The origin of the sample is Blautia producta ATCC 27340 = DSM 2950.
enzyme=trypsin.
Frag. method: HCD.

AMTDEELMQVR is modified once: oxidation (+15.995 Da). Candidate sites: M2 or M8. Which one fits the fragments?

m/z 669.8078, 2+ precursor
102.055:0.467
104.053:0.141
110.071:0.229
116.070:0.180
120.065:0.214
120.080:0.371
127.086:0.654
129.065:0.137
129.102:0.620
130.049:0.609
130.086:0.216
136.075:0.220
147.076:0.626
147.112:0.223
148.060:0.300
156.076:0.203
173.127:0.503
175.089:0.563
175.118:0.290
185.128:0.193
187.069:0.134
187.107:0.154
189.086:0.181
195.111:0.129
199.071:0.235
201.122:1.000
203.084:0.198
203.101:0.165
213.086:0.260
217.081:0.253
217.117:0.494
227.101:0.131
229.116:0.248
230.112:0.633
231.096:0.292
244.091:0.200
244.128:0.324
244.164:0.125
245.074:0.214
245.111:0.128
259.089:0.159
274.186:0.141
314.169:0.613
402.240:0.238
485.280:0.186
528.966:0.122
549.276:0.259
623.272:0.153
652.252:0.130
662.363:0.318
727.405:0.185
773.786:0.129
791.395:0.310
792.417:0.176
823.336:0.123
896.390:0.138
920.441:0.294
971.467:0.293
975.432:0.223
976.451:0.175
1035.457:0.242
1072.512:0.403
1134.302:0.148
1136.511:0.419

Modified at M8: AMTDEELM[Oxidation]QVR. M8 accounts for y5 at 662.363, y6 at 791.395 and y9 at 1136.511, which M2 cannot do.

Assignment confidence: almost certain
Fragment assignments:
ion	m/z
immonium E	102.055
immonium M	104.053
a2	175.089
y1	175.118
b2	203.084
y2	274.186
y3	402.240
y4-CH4SO	485.280
y4	549.276
y5	662.363
y6-CH4SO	727.405
y6	791.395
y7	920.441
y8-CH4SO	971.467
y8	1035.457
y9-CH4SO	1072.512
y9	1136.511